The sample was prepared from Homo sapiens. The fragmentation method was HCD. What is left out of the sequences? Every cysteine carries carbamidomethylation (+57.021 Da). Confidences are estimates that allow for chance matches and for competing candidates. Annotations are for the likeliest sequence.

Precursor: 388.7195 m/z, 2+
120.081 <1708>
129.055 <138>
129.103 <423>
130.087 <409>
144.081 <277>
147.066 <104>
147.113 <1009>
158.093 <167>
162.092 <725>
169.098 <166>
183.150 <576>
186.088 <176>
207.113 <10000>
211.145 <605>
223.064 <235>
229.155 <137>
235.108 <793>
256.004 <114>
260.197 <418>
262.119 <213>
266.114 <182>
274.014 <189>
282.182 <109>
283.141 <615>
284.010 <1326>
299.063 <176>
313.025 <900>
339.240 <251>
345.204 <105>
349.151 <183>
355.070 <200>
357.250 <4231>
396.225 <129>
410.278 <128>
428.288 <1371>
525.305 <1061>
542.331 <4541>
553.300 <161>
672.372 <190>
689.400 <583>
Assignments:
- y1 +K, 147.113
- y2 +L, 260.197
- y3 +P, 357.250
- y4 +A, 428.288
- y5 +N, 542.331
- y6 +F, 689.400
- y6(2+), 345.204
- b2 +SF, 235.108
- b3 +N, 349.151
- y1-H2O, 129.103
- y1-NH3, 130.087
- y3-H2O, 339.240
- y4-H2O, 410.278
- y5-NH3, 525.305
- y6-NH3, 672.372
- a2, 207.113
- internal NA-CO, 158.093
- internal AP, 169.098
- internal PL-CO, 183.150
- internal NA, 186.088
- internal PL, 211.145
- internal FN, 262.119
- internal APL, 282.182
- internal NAP, 283.141
- internal NAPL, 396.225
- imm. F, 120.081
Matches:
1. SFNAPLK: confident
Calculated mass: 775.4228 Da
Share of listed intensity explained: 86%
Cleavages seen: 6 of 6
Observed mass: 775.424 Da
Order not shown by the fragments: none